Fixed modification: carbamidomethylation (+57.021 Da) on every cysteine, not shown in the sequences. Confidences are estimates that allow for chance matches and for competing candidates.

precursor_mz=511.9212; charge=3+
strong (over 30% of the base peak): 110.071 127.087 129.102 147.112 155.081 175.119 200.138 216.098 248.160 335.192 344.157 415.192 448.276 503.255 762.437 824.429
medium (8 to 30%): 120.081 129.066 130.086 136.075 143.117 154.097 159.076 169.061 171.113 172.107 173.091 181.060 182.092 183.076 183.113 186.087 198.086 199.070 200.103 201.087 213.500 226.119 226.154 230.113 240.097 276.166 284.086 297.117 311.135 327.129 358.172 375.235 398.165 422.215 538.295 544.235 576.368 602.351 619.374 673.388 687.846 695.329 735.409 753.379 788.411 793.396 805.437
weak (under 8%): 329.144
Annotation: 147.112 (y1 +K) | 248.160 (y2 +T) | 335.192 (y3 +S) | 448.276 (y4 +I) | 619.374 (y5 +K(carb)) | 805.437 (y7 +DA) | 216.098 (b2 +SQ) | 344.157 (b3 +Q) | 415.192 (b4 +A) | 544.235 (b5 +E) | 129.102 (y1-18) | 130.086 (y1-17) | 602.351 (y5-17) | 673.388 (y6-17) | 788.411 (y7-17) | 198.086 (b2-18) | 199.070 (b2-17) | 327.129 (b3-17) | 398.165 (b4-17) | 311.135 (QAE-18 internal) | 329.144 (QAE internal) | 358.172 (DAK(carb) internal)
Call: SQQAEGQDAK(carb)ISTK
Posterior probability: 0.90
Elemental formula: C61H104N20O26
Calculated mass: 1532.7431 Da
Precursor error: -0.8 ppm
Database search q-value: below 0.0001
Protein: RRM domain-containing protein (DPMN_017848, A0A9D4S7U8)
Species: Dreissena polymorpha
Precursor neutral mass: 1532.742 Da
Order not shown by the fragments: S1-Q2, G6-Q7, D8-A9

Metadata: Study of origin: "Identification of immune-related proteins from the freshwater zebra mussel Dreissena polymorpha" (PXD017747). Origin (species): Dreissena polymorpha. Proteins were digested with trypsin. Analysis was carried out on Q Exactive HF.